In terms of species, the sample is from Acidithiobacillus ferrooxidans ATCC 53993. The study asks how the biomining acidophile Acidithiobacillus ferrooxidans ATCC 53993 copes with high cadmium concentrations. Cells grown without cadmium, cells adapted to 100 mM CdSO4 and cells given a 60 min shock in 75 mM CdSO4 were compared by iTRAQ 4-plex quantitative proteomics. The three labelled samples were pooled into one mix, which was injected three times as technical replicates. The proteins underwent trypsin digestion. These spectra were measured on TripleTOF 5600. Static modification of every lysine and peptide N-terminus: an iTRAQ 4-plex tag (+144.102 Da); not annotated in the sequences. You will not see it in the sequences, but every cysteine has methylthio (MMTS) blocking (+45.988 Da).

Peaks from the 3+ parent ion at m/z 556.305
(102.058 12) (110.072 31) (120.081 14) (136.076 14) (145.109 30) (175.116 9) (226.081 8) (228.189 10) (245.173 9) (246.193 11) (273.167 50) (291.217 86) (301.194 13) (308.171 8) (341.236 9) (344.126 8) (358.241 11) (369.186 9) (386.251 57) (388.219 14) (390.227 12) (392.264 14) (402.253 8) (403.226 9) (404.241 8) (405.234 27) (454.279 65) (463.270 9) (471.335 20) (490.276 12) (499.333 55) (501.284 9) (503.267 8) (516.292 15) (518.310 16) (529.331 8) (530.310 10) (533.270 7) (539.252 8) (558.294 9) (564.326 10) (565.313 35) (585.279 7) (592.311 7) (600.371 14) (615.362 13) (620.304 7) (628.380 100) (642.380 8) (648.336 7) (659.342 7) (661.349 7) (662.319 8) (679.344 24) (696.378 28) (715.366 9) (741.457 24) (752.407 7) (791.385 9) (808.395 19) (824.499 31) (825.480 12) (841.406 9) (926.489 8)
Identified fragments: 136.076 is imm. Y | 145.109 is intact tag | 245.173 is a1 | 273.167 is b1 | 291.217 is y1 | 386.251 is b2 | 454.279 is y2 | 471.335 is a3 | 499.333 is b3 | 564.326 is y3-H2O | 565.313 is y3-NH3 | 628.380 is b4 | 679.344 is y4-NH3 | 696.378 is y4 | 741.457 is b5 | 808.395 is y5-NH3 | 824.499 is b6-H2O | 825.480 is b6-NH3
ID: QLLELTENQYK [0.99]
Cleavages seen: 8 of 10